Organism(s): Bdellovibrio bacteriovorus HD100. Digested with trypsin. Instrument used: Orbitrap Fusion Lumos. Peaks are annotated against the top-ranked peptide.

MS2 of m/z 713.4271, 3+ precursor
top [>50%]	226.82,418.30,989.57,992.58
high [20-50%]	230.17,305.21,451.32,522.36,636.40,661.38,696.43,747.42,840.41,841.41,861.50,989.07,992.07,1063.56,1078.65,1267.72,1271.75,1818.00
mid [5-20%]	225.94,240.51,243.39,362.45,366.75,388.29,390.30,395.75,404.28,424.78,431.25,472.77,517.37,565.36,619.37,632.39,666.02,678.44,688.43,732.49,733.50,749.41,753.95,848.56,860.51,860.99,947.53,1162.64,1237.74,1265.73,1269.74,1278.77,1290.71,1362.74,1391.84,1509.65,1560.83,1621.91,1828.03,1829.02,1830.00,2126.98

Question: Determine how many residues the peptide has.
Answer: Peptide length = 14 residues.

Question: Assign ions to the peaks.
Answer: {"y5+": 848.56, "y5++": 424.78, "y7+ +TE": 1078.65, "y9+ +SI": 1278.77, "y10+ +I": 1391.84, "y10++": 696.43, "y11++ +D": 753.95, "y12+ +D": 1621.91, "y13++ +V": 860.99, "b1+ +(tmtpro)-I": 418.30, "b2+ +V": 517.37, "b3+ +D": 632.39, "b4+ +D": 747.42, "b5+ +I": 860.51, "b6+ +S": 947.53, "b9+ +ITE": 1290.71, "a1+": 390.30, "intact tag": 305.21}

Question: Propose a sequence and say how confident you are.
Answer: (tmtpro)-IVDDISITEAAVK(tmtpro)R (confidence 99%)
Probably co-isolated: (tmtpro)-IDQLSSDVQTLNAK(tmtpro) (3+), giving y1+ 451.32, y2+ 522.36, y3+ 636.40, b3+ 661.38, b5+ 861.50, b7+ 1063.56